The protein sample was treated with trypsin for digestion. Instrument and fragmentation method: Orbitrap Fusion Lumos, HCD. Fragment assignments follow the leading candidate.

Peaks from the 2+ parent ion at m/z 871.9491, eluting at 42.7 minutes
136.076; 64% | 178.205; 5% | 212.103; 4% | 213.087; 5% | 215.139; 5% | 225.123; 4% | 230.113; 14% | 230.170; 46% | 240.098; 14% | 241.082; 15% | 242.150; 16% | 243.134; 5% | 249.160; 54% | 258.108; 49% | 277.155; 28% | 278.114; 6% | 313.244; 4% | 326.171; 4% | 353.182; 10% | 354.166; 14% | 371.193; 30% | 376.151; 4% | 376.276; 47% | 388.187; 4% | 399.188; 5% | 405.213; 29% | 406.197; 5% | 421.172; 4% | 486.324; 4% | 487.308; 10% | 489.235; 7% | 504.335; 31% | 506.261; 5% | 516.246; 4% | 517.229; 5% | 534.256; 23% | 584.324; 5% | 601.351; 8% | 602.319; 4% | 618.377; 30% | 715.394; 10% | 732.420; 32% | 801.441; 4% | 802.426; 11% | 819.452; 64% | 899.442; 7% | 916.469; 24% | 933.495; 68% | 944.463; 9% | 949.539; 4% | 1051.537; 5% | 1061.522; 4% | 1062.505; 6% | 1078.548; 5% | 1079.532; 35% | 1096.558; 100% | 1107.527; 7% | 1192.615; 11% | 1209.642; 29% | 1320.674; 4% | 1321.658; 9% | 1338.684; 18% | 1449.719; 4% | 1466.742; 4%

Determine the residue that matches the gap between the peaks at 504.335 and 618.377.
gap=114.042; residue=asparagine (N); residue mass=114.043

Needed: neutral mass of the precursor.
The calculation (m/z − 1.00728) × 2 returns 1741.884 Da.

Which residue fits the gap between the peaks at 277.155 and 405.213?
The gap comes to 128.058. The residue that fits is glutamine (Q), residue mass 128.059.

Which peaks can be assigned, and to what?
376.28 y1 +K(+229.16)
504.34 y2 +Q
618.38 y3 +N
732.42 y4 +N
819.45 y5 +S
933.50 y6 +N
1096.56 y7 +Y
1209.64 y8 +I
1338.68 y9 +E
1466.74 y10 +Q
277.16 b2 +YL
405.21 b3 +Q
534.26 b4 +E
486.32 y2-H2O
487.31 y2-NH3
601.35 y3-NH3
715.39 y4-NH3
801.44 y5-H2O
802.43 y5-NH3
916.47 y6-NH3
1078.55 y7-H2O
1079.53 y7-NH3
1192.62 y8-NH3
1320.67 y9-H2O
1321.66 y9-NH3
1449.72 y10-NH3
388.19 b3-NH3
516.25 b4-H2O
517.23 b4-NH3
249.16 a2
506.26 a4
215.14 int EI-CO
225.12 int EI-H2O
230.11 int QE-CO
240.10 int QE-H2O
242.15 int LQ
243.13 int EI
258.11 int QE
278.11 int YN
353.18 int LQE-H2O
371.19 int LQE
406.20 int EIY
136.08 Y immonium
230.17 intact tag

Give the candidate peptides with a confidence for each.
YLQEIYNSNNQK(+229.16) (near certain)

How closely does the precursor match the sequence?
Against the calculated m/z of 871.9492, the error is -0.1 ppm.

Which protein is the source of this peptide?
Fibrinogen gamma chain (Fgg, Q8VCM7), residues 134 to 145.